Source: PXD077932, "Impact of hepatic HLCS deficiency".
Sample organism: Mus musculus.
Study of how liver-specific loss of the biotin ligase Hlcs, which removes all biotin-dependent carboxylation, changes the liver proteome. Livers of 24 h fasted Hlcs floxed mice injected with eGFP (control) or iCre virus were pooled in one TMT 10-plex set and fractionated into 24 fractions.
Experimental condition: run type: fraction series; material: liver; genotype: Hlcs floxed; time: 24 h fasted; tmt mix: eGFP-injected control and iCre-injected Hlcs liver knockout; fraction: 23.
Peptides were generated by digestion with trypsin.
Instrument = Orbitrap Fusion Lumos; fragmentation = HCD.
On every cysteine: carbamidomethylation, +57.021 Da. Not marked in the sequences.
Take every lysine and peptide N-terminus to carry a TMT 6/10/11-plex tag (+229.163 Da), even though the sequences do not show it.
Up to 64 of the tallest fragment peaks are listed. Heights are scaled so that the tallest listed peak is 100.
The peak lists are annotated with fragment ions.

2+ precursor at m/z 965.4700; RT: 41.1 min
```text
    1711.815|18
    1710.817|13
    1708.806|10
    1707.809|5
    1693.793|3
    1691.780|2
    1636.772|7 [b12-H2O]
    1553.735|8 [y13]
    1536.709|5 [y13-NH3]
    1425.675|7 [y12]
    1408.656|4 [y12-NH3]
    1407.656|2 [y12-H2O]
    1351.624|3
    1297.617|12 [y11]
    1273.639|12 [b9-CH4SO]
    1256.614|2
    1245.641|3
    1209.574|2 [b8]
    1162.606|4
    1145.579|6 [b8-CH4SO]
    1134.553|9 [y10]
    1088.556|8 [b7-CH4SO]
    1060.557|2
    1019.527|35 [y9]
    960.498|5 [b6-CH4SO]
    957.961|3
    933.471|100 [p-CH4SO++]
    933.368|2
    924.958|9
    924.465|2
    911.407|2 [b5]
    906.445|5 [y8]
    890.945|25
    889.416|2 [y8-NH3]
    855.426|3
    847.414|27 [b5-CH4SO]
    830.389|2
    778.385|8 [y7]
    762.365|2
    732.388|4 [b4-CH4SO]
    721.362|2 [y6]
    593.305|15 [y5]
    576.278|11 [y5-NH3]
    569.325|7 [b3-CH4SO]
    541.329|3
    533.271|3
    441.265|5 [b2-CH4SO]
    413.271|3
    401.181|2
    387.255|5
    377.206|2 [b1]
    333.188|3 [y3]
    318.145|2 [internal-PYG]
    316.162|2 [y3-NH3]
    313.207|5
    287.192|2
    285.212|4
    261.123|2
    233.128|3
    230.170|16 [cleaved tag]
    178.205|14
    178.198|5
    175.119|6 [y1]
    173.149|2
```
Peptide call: M[Oxidation]QQYDLQGQPYGTR [high, 99%]
Modified residues: oxidation on M1
Formula: C80[13C]4H129N22[15N]O27S
Calculated monoisotopic mass: 1928.9254 Da
Explained intensity: 68%
Protein match: BOS complex subunit NCLN (Ncln, Q8VCM8)
Protein positions: 51-64
Species: Mus musculus
Observed mass: 1928.925 Da